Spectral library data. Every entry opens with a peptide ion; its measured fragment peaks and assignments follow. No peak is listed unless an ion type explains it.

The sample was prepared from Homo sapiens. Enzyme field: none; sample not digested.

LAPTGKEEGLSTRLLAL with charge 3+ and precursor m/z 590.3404
132.102|0.276 y1
157.134|0.386 a2
171.113|0.102 int GL
173.129|0.217 int LS-CO
185.129|0.206 b2
199.108|0.134 int PT
199.180|0.066 int LL-CO
201.124|0.241 int LS
203.139|0.200 y2
227.174|0.116 int LL
287.170|0.096 int TGK
528.971|0.345 y15³⁺
686.457|0.138 y6
693.894|0.137 y13²⁺
744.428|0.199 y14²⁺
773.490|0.348 y7
1453.811|0.945 b14
1584.893|1.000 y15
Match confidence: almost certain

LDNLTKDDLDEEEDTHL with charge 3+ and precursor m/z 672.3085
201.124|0.611 a2
229.119|0.849 b2
269.162|0.959 y2
343.161|0.596 b3
370.208|0.659 y3
485.237|0.320 y4
614.279|0.365 y5
743.320|0.455 y6
771.336|0.340 y13-H2O²⁺
780.337|1.000 y13²⁺
872.362|0.884 y7
893.901|0.571 y15²⁺
915.441|0.674 b8
987.398|0.795 y8
Match confidence: almost certain

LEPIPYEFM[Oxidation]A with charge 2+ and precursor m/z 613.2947
173.092|0.170 y2-CH4SO
215.139|0.621 a2
237.091|0.347 y2
243.134|0.678 b2
340.188|0.221 b3
384.158|0.224 y3
390.166|0.522 int PYE
537.233|0.293 int PYEF
600.301|0.232 int PIPYE
684.272|0.229 int PYEFM[Oxidation]
709.320|0.424 y6-CH4SO
747.370|0.257 int PIPYEF
773.322|1.000 y6
Match confidence: almost certain